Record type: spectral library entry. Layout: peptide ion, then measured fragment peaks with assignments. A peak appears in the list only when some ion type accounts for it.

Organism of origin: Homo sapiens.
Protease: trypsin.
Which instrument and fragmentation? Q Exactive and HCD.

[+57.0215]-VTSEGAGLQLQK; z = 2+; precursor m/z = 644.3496
101.071:5 = Imm-Q;
102.055:3 = Imm-E;
129.102:100 = a1;
130.086:4 = y1-NH3;
143.118:21 = int(GL-CO);
147.113:7 = y1;
171.113:2 = int(GL);
217.082:5 = int(SE);
230.150:17 = a2;
240.134:8 = b2-H2O;
242.150:3 = int(LQ);
257.161:3 = y2-H2O;
258.145:21 = b2;
275.172:4 = y2;
299.172:3 = int(GLQ);
327.166:5 = b3-H2O;
388.256:5 = y3;
456.207:2 = b4-H2O;
474.219:6 = b4;
499.291:2 = y4-NH3;
516.316:4 = y4;
686.422:6 = y6;
757.458:3 = y7;
814.480:11 = y8;
943.523:4 = y9;
1030.553:21 = y10;
1131.603:8 = y11
Confidence: fairly high, 90%